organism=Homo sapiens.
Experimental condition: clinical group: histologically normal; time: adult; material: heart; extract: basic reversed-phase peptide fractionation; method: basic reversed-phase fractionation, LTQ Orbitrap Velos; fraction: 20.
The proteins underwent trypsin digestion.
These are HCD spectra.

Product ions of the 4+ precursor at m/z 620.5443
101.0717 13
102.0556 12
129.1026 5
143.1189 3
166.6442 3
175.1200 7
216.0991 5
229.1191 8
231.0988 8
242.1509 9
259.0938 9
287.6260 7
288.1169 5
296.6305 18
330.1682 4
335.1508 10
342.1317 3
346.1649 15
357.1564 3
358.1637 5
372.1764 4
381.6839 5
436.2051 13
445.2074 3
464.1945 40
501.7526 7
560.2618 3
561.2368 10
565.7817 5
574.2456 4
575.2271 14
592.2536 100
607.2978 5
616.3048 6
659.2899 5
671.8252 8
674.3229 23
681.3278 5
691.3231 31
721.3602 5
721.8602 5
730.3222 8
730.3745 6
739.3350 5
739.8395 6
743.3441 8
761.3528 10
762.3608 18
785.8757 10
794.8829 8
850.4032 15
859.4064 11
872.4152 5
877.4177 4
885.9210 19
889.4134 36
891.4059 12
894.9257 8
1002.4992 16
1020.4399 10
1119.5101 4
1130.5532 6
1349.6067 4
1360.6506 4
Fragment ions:
Imm-Q: 101.0717
Imm-E: 102.0556
y1: 175.1200
int. SQ: 216.0991
int. DL: 229.1191
int. TE: 231.0988
int. QL: 242.1509
int. EE: 259.0938
y4-H2O²⁺: 287.6260
y4-NH3²⁺: 288.1169
y4²⁺: 296.6305
int. TEV: 330.1682
y2: 335.1508
y5²⁺: 346.1649
int. EVE: 358.1637
b7-H2O²⁺: 372.1764
y6²⁺: 381.6839
b8-H2O²⁺: 436.2051
b8²⁺: 445.2074
y3: 464.1945
b9²⁺: 501.7526
y9²⁺: 560.2618
b5: 561.2368
b10²⁺: 565.7817
y4-H2O: 574.2456
y4-NH3: 575.2271
y4: 592.2536
b11-H2O²⁺: 607.2978
b11²⁺: 616.3048
b12-H2O²⁺: 671.8252
b6: 674.3229
y5: 691.3231
b13-H2O²⁺: 721.3602
b13-H2O²⁺ iso1: 721.8602
y12²⁺: 739.3350
y12²⁺ iso1: 739.8395
b7-H2O: 743.3441
b7: 761.3528
y6: 762.3608
b14-H2O²⁺: 785.8757
b14²⁺: 794.8829
b15-H2O²⁺: 850.4032
b15²⁺: 859.4064
b16-H2O²⁺: 885.9210
b8: 889.4134
y7: 891.4059
b16²⁺: 894.9257
b9: 1002.4992
y8: 1020.4399
y9: 1119.5101
b10: 1130.5532
y11: 1349.6067
b12: 1360.6506
Best match: KMDADLSQLQTEVEEAVQEC[+57.0215]R
Chance of being right: 0.99
Alternative assignments: none in contention
Elemental formula: C100H167N29O40S2; Calculated mass: 2478.1367 Da; Precursor error: +4.6 ppm; Intensity explained: 93%; Organism: Homo sapiens; Residues the ladder does not order: K1-D5